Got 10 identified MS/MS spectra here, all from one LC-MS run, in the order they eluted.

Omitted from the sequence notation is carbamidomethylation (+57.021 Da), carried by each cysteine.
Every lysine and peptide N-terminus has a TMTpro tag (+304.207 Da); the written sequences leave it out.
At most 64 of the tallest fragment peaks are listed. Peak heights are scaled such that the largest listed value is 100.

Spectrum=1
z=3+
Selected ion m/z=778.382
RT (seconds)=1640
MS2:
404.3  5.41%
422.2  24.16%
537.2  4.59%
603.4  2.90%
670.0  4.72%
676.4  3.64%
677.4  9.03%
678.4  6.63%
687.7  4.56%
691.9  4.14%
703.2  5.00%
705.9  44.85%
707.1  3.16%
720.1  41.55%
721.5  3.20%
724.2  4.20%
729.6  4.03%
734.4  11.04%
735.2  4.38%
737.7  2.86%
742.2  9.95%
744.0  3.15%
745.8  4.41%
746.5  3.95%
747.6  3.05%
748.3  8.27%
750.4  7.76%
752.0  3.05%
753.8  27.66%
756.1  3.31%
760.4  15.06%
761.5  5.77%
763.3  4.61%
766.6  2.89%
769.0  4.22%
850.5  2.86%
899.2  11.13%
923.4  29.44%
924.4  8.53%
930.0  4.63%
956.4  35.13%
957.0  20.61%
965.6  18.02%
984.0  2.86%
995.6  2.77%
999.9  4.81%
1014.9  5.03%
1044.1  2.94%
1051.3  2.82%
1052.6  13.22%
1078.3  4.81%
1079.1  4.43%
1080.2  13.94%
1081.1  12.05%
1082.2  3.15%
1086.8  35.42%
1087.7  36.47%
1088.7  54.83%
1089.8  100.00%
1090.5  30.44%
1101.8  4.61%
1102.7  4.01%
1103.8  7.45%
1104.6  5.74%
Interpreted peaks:
422.2 → y3
537.2 → y4
923.4 → y7
742.2 → y9++
930.0 → y12++
965.6 → y13++
404.3 → b1
603.4 → b3
763.3 → b4
850.5 → b5
705.9 → b7++
899.2 → b10++
956.4 → b11++
1080.2 → b13++
924.4 → y7 isotope
Ranked matches: {"VAQCSQKPCEDSCR": "near certain, 99%"}

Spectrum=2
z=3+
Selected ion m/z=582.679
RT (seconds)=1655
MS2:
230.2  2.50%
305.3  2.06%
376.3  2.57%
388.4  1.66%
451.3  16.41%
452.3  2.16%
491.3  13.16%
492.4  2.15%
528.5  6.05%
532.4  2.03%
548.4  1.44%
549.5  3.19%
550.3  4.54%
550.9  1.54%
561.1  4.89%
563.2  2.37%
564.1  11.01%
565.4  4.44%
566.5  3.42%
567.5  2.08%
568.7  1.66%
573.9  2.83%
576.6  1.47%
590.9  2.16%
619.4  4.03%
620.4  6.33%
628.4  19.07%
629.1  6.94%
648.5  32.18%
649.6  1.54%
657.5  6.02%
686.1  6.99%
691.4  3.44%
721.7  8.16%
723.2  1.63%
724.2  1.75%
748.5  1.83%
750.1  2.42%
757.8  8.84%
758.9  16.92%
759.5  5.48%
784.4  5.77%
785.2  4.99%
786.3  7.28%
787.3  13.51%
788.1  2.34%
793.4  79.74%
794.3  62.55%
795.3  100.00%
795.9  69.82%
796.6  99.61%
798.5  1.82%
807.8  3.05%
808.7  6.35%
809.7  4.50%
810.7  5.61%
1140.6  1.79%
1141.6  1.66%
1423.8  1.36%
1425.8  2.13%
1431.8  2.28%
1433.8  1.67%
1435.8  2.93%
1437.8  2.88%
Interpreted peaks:
451.3 → y1
528.5 → y4++
564.1 → y5++
628.4 → y6++
686.1 → y7++
376.3 → b1
491.3 → b2
620.4 → b3
691.4 → b4
748.5 → b5
590.9 → b6++
648.5 → b7++
619.4 → y6-H2O++
452.3 → y1 isotope
492.4 → b2 isotope
Ranked matches: {"ADEAGKDK": "very likely, 90%"}

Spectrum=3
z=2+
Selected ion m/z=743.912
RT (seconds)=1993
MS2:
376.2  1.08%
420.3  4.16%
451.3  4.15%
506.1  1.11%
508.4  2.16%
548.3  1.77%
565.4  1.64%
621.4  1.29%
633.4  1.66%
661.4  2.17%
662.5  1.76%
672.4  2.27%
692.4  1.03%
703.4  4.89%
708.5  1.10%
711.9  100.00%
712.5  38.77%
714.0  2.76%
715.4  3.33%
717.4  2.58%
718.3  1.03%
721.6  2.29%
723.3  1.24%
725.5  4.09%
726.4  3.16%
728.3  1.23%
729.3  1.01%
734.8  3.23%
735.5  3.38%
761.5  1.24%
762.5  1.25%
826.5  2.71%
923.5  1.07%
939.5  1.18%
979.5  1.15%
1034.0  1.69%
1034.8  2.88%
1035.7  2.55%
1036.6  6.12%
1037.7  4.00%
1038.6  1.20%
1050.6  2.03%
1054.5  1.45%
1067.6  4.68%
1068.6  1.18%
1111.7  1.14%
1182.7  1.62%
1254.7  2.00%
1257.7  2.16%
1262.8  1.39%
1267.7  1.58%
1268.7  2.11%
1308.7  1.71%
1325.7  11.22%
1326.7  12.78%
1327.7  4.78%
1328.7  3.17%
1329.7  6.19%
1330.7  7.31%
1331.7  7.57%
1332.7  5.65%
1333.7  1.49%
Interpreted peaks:
451.3 → y1
565.4 → y2
725.5 → y3
826.5 → y4
1067.6 → y6
420.3 → b1
661.4 → b3
762.5 → b4
1036.6 → b6
1050.6 → y6-NH3
1037.7 → b6 isotope
1068.6 → y6 isotope
Ranked matches: {"DQLTCNK": "very likely, 90%"}

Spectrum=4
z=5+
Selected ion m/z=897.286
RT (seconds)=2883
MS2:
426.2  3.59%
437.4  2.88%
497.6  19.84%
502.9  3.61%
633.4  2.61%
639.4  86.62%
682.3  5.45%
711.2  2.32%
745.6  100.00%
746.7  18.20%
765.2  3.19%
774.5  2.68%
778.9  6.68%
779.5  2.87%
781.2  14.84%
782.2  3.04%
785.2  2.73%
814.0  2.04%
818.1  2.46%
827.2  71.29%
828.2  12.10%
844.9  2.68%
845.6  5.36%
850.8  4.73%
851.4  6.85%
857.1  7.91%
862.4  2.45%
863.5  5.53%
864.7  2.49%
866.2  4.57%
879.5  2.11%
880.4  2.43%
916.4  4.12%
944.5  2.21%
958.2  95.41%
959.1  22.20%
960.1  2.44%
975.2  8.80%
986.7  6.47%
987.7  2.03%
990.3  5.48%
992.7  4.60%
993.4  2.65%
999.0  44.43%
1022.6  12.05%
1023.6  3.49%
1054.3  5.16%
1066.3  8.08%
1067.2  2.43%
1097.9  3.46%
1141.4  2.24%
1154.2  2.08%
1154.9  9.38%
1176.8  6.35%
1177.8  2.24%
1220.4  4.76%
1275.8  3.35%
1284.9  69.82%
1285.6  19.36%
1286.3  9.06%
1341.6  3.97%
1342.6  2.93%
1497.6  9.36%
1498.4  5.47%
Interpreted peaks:
863.5 → y5
745.6 → y8++
781.2 → y9++
958.2 → y12++
1066.3 → y14++
1022.6 → b7
827.2 → b10++
1097.9 → b16++
1141.4 → b17++
1176.8 → b18++
1284.9 → b20++
1497.6 → b24++
864.7 → y5 isotope
1023.6 → b7 isotope
Ranked matches: {"EEASTSLPTKPTQGASSASEPQEAPPKPAEDK": "very likely, 90%"}

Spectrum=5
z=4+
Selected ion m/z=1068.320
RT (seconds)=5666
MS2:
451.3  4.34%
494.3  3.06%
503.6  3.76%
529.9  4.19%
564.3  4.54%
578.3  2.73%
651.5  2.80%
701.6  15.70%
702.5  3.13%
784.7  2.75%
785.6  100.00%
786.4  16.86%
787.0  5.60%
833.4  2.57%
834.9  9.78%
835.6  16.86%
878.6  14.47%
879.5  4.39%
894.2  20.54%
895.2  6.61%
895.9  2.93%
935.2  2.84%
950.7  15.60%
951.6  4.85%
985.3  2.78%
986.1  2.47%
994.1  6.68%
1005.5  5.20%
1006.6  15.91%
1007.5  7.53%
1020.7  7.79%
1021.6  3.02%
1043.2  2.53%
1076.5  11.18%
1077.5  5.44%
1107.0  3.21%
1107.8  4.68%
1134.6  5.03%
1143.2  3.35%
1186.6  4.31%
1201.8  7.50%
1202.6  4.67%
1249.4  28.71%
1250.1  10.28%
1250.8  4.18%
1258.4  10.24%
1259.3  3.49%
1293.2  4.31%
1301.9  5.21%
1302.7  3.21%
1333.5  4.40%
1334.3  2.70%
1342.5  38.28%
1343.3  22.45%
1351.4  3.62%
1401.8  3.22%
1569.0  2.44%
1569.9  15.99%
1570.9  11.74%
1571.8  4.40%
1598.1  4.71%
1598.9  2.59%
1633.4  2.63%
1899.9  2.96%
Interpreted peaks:
451.3 → y1
564.3 → y2
651.5 → y3
1006.6 → y6
1134.6 → y7
1401.8 → y10
701.6 → y10++
1569.9 → y12
785.6 → y12++
834.9 → y13++
878.6 → y14++
935.2 → y15++
1043.2 → y17++
1598.1 → y29++
578.3 → b3
833.4 → b6
1005.5 → b8
1076.5 → b9
894.2 → b16++
1899.9 → b17
950.7 → b17++
1201.8 → b23++
1258.4 → b24++
1301.9 → b25++
1351.4 → b26++
1569.0 → b31++
1020.7 → b19-H2O++
1249.4 → b24-H2O++
1342.5 → b26-H2O++
1007.5 → y6 isotope
1077.5 → b9 isotope
1570.9 → y12 isotope
Ranked matches: {"GDTPASATAPTEAAQIISAAGDTLSVPAPAVQPEESLK": "very likely, 90%"}

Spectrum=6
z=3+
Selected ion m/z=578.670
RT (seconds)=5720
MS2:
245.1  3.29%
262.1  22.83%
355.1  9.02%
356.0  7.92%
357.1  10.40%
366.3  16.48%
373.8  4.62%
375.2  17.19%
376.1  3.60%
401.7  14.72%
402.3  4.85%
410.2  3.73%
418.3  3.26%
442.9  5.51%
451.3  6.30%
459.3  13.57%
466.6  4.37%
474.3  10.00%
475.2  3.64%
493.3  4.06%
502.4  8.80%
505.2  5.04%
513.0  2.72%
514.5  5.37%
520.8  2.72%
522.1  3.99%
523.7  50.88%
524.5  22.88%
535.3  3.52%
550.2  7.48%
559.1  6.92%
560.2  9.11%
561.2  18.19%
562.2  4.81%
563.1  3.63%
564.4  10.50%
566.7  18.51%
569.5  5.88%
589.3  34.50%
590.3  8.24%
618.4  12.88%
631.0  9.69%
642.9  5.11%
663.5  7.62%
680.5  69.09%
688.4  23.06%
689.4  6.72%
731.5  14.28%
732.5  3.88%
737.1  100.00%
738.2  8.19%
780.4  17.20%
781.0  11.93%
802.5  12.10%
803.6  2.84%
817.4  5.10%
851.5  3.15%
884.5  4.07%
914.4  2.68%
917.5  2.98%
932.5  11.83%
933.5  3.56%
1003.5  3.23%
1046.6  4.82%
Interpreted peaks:
262.1 → y2
375.2 → y3
474.3 → y4
589.3 → y5
688.4 → y6
817.4 → y7
932.5 → y8
1003.5 → y9
502.4 → y9++
418.3 → b1
505.2 → b2
618.4 → b3
731.5 → b4
366.3 → b4++
802.5 → b5
917.5 → b6
459.3 → b6++
1046.6 → b7
523.7 → b7++
631.0 → b9++
680.5 → b10++
737.1 → b11++
780.4 → b12++
245.1 → y2-NH3
914.4 → y8-H2O
564.4 → b8-H2O++
376.1 → y3 isotope
475.2 → y4 isotope
590.3 → y5 isotope
689.4 → y6 isotope
732.5 → b4 isotope
803.6 → b5 isotope
933.5 → y8 isotope
Ranked matches: {"LSLLADEVDVLSR": "near certain, 99%"}

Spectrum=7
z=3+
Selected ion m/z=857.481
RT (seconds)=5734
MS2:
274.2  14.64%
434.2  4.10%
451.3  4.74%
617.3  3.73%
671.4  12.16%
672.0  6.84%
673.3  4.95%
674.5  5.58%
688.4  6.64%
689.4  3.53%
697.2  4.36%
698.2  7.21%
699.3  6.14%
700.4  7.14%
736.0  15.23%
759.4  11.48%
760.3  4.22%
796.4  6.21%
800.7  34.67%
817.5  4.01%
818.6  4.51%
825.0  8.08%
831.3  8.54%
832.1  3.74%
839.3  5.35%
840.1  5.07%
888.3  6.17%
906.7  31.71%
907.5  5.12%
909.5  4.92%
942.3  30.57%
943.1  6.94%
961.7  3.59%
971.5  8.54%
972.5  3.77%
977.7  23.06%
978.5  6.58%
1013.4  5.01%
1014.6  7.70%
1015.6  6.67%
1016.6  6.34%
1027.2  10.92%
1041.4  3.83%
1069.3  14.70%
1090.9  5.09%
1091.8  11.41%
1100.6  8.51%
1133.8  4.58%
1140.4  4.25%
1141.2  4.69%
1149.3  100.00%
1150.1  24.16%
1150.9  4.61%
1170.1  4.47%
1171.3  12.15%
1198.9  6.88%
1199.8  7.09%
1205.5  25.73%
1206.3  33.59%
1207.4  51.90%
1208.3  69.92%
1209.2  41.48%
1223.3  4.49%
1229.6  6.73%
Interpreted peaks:
274.2 → y2
617.3 → y5
688.4 → y6
759.4 → y7
971.5 → y9
1100.6 → y10
1229.6 → y11
831.3 → y12++
961.7 → y14++
1069.3 → y16++
434.2 → b1
796.4 → b4
909.5 → b5
736.0 → b7++
800.7 → b8++
906.7 → b10++
942.3 → b11++
977.7 → b12++
1027.2 → b13++
1091.8 → b14++
1149.3 → b15++
1198.9 → b16++
671.4 → b6++ or y6-NH3
689.4 → y6 isotope
760.3 → y7 isotope
972.5 → y9 isotope
Ranked matches: {"ESQFLKEELVAAVEDVR": "near certain, 99%"}

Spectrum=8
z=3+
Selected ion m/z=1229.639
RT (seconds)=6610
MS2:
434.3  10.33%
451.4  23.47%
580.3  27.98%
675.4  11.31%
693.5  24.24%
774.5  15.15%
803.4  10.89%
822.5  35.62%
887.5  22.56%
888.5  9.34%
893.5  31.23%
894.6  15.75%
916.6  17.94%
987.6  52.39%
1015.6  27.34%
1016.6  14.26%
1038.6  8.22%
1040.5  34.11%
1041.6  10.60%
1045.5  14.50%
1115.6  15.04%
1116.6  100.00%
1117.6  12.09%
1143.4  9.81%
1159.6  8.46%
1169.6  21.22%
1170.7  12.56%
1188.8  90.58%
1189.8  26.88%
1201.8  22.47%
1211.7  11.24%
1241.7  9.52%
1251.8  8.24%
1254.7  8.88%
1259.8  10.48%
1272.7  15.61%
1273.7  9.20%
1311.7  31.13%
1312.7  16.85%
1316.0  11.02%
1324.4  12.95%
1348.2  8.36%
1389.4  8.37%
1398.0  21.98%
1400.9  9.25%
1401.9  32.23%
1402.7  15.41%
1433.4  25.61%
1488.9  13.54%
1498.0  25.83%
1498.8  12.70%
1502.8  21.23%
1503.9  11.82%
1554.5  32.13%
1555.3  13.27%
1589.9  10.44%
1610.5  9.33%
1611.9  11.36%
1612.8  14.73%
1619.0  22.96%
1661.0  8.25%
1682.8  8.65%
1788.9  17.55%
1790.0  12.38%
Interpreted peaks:
451.4 → y1
580.3 → y2
693.5 → y3
822.5 → y4
893.5 → y5
1040.5 → y6
1169.6 → y7
1311.7 → y9
1611.9 → y11
1682.8 → y12
1400.9 → y23++
434.3 → b1
675.4 → b3
774.5 → b4
887.5 → b5
1015.6 → b6
1159.6 → b8
1272.7 → b9
1401.9 → b10
1502.8 → b11
1589.9 → b12
1661.0 → b13
1788.9 → b14
1038.6 → b17++
1188.8 → b19++
1259.8 → b21++
1324.4 → b22++
1398.0 → b23++
1433.4 → b24++
1554.5 → b26++
1254.7 → b9-H2O
1488.9 → b25-H2O++
987.6 → a6
1619.0 → b27++ or y27-NH3++
888.5 → b5 isotope
894.6 → y5 isotope
1016.6 → b6 isotope
1041.6 → y6 isotope
1170.7 → y7 isotope
1273.7 → b9 isotope
1312.7 → y9 isotope
1402.7 → b10 isotope
1503.9 → b11 isotope
1790.0 → b14 isotope
Ranked matches: {"ELQVLQGSLETSAQSEANWAAEFAELEK": "near certain, 99%"}

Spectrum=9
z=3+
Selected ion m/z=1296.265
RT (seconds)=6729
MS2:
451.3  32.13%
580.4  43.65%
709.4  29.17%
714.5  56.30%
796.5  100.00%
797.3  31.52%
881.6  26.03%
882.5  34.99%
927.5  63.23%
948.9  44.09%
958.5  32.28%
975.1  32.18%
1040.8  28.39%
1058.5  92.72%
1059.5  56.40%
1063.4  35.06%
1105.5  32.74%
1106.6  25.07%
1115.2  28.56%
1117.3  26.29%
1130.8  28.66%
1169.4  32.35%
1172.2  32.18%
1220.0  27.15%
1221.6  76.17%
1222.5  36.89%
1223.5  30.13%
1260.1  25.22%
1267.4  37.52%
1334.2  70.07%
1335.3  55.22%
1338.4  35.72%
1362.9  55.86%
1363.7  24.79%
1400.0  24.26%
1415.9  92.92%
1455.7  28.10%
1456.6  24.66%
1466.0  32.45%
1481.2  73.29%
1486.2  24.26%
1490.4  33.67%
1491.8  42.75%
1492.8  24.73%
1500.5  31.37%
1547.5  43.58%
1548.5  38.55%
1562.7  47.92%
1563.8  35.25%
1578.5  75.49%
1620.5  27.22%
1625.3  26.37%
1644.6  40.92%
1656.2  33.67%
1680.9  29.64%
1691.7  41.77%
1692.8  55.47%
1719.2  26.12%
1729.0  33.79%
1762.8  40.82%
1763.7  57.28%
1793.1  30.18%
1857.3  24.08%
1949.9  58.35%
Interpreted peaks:
451.3 → y1
580.4 → y2
709.4 → y3
796.5 → y4
927.5 → y5
1058.5 → y6
1221.6 → y7
1063.4 → y14++
958.5 → b5
1105.5 → b6
1491.8 → b10
1562.7 → b11
1691.7 → b12
1762.8 → b13
975.1 → b14++
1040.8 → b15++
1481.2 → b22++
1719.2 → b26++
797.3 → y4 isotope
1059.5 → y6 isotope
1106.6 → b6 isotope
1222.5 → y7 isotope
1492.8 → b10 isotope
1563.8 → b11 isotope
Ranked matches: {"AQQYYFDAAEAEAWMSEQELYMMSEEK": "near certain, 99%"}

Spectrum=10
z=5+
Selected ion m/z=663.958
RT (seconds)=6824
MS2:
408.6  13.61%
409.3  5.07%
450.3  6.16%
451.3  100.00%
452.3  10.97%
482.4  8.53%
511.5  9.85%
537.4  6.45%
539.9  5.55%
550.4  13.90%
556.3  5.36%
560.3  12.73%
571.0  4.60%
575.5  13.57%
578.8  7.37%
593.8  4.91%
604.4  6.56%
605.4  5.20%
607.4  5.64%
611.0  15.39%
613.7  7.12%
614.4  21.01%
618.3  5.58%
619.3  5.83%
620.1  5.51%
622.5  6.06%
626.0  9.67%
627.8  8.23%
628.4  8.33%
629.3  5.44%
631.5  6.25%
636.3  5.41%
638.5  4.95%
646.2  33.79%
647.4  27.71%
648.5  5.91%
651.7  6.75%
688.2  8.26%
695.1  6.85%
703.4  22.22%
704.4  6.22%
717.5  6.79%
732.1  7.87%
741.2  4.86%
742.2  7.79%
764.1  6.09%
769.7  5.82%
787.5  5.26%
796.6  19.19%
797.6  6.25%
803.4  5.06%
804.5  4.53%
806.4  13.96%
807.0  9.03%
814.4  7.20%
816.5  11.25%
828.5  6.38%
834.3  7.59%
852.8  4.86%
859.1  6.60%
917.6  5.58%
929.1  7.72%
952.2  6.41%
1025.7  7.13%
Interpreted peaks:
451.3 → y1
550.4 → y2
627.8 → y8++
806.4 → y11++
604.4 → b3
703.4 → b4
816.5 → b5
482.4 → b6++
575.5 → b8++
611.0 → b9++
796.6 → b13++
646.2 → y3-H2O
452.3 → y1 isotope
704.4 → b4 isotope
Ranked matches: {"VAEVLFDAADANAIEEVNLAYENVK": "very likely, 90%"}

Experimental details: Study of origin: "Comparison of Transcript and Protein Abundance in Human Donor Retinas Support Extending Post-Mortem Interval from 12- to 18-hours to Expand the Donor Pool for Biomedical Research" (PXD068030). The sample analysed here came from Homo sapiens. The study tested whether extending the post-mortem interval from 12 to 18 hours changes transcript and protein abundance in human donor retinas. Paired eyes from 7 donors were used: the right eye retina was preserved at 12 hours and the left eye at 18 hours. Proteins were measured by TMTpro 16-plex quantitative proteomics, with all samples in one multiplex split into high-pH fractions. Experimental condition: material: retina (macular punch inferior to fovea); mixed in multiplex: post-mortem interval 12 h and 18 h, 7 donors; fraction: high pH fraction 25% acetonitrile. The proteins were cleaved with trypsin. Run on Orbitrap Eclipse, fragmented with CID. Fragments were measured at unit resolution, so match them within 0.5 m/z.